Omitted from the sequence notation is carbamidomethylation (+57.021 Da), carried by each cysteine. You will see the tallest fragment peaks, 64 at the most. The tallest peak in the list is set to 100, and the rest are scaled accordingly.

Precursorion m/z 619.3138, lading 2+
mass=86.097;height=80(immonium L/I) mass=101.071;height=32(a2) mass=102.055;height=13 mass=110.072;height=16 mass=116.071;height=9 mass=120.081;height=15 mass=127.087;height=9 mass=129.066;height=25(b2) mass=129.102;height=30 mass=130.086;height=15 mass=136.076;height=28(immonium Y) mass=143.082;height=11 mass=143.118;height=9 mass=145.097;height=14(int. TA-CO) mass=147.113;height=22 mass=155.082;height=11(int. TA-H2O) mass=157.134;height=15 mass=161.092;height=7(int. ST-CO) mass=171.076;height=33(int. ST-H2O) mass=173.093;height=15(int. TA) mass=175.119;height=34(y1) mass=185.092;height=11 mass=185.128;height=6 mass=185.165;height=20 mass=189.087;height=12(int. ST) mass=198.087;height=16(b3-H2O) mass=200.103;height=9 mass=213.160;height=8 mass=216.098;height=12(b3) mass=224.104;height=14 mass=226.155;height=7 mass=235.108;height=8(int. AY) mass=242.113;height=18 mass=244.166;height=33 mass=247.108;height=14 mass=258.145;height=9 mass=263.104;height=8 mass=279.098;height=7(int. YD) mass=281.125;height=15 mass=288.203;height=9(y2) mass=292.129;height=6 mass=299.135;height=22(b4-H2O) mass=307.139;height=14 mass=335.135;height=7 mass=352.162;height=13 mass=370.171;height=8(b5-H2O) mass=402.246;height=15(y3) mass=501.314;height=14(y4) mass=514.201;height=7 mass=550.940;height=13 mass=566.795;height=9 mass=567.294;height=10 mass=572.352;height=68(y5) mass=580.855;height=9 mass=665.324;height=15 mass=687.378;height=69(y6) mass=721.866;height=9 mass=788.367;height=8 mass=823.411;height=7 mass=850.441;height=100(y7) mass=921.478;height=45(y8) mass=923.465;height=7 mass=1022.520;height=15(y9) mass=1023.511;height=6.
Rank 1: GASTAYDAVNIR
Reliability: secure
Monoisotopic mass: 1236.6099 Da | Precursor error: +2.6 ppm | Matched intensity: 59% | Observed mass: 1236.613 Da | Residues the ladder does not order: G1-A2

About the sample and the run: The protease here was trypsin. Precursors were fragmented using HCD; instrument: Q Exactive HF.